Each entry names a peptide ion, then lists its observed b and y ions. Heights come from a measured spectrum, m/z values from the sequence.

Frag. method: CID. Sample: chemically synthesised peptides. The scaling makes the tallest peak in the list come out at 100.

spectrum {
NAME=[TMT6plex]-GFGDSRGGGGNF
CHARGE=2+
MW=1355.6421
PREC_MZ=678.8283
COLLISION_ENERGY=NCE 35
# m/z	intensidade [%]	atribuição
287.192	2	b1
425.224	3	b6^2
434.260	4	b2
453.735	1	b7^2
491.282	3	b3
508.215	3	y6
510.757	1	b9^2
539.267	2	b10^2
596.289	8	b11^2
606.308	100	b4
664.316	2	y7
693.341	2	b5
751.348	89	y8
849.442	3	b6
866.375	1	y9
923.397	3	y10
1070.465	2	y11
}

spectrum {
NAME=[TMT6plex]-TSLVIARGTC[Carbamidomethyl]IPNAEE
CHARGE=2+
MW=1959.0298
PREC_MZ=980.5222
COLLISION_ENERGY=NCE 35
# m/z	intensidade [%]	atribuição
331.218	3	b1
418.250	7	b2
531.334	15	b3
559.236	28	y5
564.851	1	b9^2
630.402	26	b4
644.866	21	b10^2
672.320	4	y6
701.408	21	b11^2
715.359	1	y13^2
743.486	14	b5
749.934	8	b12^2
806.956	53	b13^2
814.524	8	b6
815.417	4	y15^2
832.351	1	y7
842.474	23	b14^2
906.996	100	b15^2
970.625	3	b7
1027.646	2	b8
1128.694	7	b9
1146.521	7	y10
1217.558	17	y11
1288.724	10	b10
1330.642	18	y12
1401.809	59	b11
1429.710	12	y13
1542.794	4	y14
1612.904	2	b13
1629.827	9	y15
1683.941	1	b14
}

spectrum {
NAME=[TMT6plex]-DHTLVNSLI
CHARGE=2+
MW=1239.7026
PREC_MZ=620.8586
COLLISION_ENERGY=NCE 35
# m/z	intensidade [%]	atribuição
348.698	10	b4^2
398.232	19	b5^2
446.261	10	y4
455.253	100	b6^2
482.256	10	b2
498.769	95	b7^2
545.329	10	y5
555.311	81	b8^2
583.304	10	b3
696.388	29	b4
795.456	52	b5
909.499	10	b6
}

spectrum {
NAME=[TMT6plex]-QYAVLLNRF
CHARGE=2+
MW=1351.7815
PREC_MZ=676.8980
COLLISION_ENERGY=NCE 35
# m/z	intensidade [%]	atribuição
322.187	3	y2
358.229	55	b1
436.230	10	y3
521.292	52	b2
549.314	17	y4
592.329	72	b3
594.359	69	b8^2
662.398	31	y5
691.398	93	b4
761.467	31	y6
804.482	100	b5
832.504	52	y7
917.566	45	b6
995.567	93	y8
1031.609	21	b7
}

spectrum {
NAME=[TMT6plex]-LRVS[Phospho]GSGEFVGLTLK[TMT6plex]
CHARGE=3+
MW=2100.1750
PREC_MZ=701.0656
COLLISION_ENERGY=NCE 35
# m/z	intensidade [%]	atribuição
376.276	6	y1
489.360	7	y2
499.355	2	b2
548.273	2	b8^2
590.407	10	y3
621.808	3	b9^2
668.887	100	y11^2
671.342	8	b10^2
703.492	2	y4
756.395	4	b12^2
760.513	13	y5
859.581	3	y6
863.461	2	b14^2
1006.650	2	y7
}

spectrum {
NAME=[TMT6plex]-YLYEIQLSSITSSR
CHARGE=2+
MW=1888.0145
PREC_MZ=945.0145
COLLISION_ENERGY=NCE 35
# m/z	intensidade [%]	atribuição
349.183	2	y3
393.234	41	b1
450.231	9	y4
506.318	43	b2
546.306	1	y10^2
563.315	5	y5
650.347	13	y6
669.381	33	b3
737.379	28	y7
798.424	100	b4
850.463	30	y8
911.508	42	b5
978.521	38	y9
1039.566	46	b6
1091.605	64	y10
1152.650	26	b7
1220.648	46	y11
1239.682	12	b8
1326.714	4	b9
1383.711	58	y12
1439.798	4	b10
1496.796	43	y13
1540.846	3	b11
1714.910	5	b13
}

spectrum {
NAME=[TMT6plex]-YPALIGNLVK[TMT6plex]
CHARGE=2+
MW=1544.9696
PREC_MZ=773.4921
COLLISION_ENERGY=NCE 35
# m/z	intensidade [%]	atribuição
376.276	25	y1
393.234	56	b1
475.344	17	y2
490.286	2	b2
561.323	9	b3
577.379	11	y9^2
588.428	7	y3
674.407	27	b4
702.471	6	y4
759.493	36	y5
787.492	16	b5
844.513	4	b6
872.577	20	y6
958.556	6	b7
985.661	7	y7
1056.698	3	y8
1071.640	9	b8
1153.751	100	y9
1170.708	14	b9
}

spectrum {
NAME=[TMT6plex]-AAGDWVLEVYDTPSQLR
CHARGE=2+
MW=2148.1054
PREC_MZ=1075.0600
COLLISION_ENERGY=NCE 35
# m/z	intensidade [%]	atribuição
301.207	1	b1
372.244	5	b2
429.266	3	b3
503.294	1	y4
544.293	59	b4
600.346	10	y5
701.394	100	y6
730.372	22	b5
816.421	8	y7
829.441	34	b6
942.525	23	b7
979.484	17	y8
1078.553	2	y9
1170.636	25	b9
1207.595	11	y10
1320.679	22	y11
1333.699	7	b10
1419.748	9	y12
1448.726	68	b11
1549.774	6	b12
1605.827	35	y13
1720.854	2	y14
1777.875	4	y15
1848.913	4	y16
1975.001	2	b16
}

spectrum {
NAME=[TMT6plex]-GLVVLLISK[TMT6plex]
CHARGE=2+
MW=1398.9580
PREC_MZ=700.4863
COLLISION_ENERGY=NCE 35
# m/z	intensidade [%]	atribuição
287.192	18	b1
345.242	4	y4^2
376.276	89	y1
400.276	43	b2
401.784	6	y5^2
463.308	90	y2
499.344	78	b3
500.852	15	y7^2
557.394	7	y8^2
576.392	82	y3
598.413	100	b4
689.476	61	y4
711.497	64	b5
802.560	70	y5
824.581	83	b6
901.628	64	y6
937.665	51	b7
1000.697	36	y7
1024.697	34	b8
1113.781	9	y8
}

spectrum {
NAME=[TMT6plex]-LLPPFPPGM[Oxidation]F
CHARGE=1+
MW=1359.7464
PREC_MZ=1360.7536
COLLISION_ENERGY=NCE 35
# m/z	intensidade [%]	atribuição
456.338	9	b2
553.391	1	b3
564.249	14	y5
711.317	2	y6
797.512	33	b5
808.370	1	y7
894.565	1	b6
905.423	100	y8
1018.507	8	y9
1048.639	3	b8
1195.675	6	b9
}

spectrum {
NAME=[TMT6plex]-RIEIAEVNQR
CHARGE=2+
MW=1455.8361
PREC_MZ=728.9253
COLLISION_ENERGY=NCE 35
# m/z	intensidade [%]	atribuição
303.178	5	y2
323.169	5	y5^2
386.271	30	b1
406.763	5	b5^2
417.220	5	y3
471.285	22	b6^2
499.355	14	b2
516.289	97	y4
520.819	9	b7^2
536.293	2	y9^2
577.840	19	b8^2
628.398	62	b3
641.869	45	b9^2
645.331	8	y5
716.369	12	y6
741.482	9	b4
812.519	20	b5
829.453	66	y7
941.562	100	b6
958.495	23	y8
1040.630	14	b7
1071.579	69	y9
1154.673	22	b8
1282.732	34	b9
}

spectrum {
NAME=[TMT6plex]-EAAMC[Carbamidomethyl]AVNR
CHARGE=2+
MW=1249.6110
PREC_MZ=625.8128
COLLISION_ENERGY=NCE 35
# m/z	intensidade [%]	atribuição
230.137	28	y4^2
289.162	4	y2
310.153	1	y5^2
359.213	57	b1
375.673	1	y6^2
388.230	6	y3
430.250	35	b2
446.710	2	y8^2
459.267	11	y4
501.287	69	b3
619.298	23	y5
632.328	19	b4
750.339	36	y6
792.358	37	b5
821.376	52	y7
863.395	82	b6
892.413	100	y8
962.464	73	b7
1076.507	55	b8
}